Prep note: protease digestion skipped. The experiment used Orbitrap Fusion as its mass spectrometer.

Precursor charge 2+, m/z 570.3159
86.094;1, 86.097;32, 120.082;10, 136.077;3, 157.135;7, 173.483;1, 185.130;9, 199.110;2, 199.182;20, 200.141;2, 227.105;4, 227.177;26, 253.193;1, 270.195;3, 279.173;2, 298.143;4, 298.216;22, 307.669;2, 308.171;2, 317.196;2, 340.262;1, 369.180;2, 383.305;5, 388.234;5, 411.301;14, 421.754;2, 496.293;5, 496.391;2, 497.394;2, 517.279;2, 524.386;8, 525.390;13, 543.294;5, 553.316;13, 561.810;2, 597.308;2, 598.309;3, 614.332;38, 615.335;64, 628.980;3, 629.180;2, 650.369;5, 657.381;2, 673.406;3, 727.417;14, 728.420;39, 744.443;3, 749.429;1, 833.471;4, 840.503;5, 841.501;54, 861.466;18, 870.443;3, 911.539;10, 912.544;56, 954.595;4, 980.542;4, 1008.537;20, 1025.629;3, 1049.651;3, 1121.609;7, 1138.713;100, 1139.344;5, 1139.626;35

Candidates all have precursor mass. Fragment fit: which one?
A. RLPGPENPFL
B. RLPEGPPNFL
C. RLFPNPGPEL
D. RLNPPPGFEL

Pick B, RLPEGPPNFL. The b and y ion matches total 6 for A, 8 for B, 3 for C and 3 for D.

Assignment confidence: 99%
Interpreted peaks: 1139.626 -> prec, 86.097 -> immonium L/I, 1008.537 -> b9, 861.466 -> b8, 553.316 -> b5, 120.082 -> immonium F, 496.293 -> b4, 650.369 -> b6, 833.471 -> a8, 980.542 -> a9, 270.195 -> b2, 870.443 -> y8, 279.173 -> y2, 561.810 -> prec-NH3++
Likely interfering peptide: LLAILPEAARA, 2+, precursor 569.35. Ions: 227.177 -> b2, 298.216 -> b3, 317.196 -> y3, 388.234 -> y4, 411.301 -> b4, 517.279 -> y5, 524.386 -> b5, 614.332 -> y6, 727.417 -> y7, 840.503 -> y8, 911.539 -> y9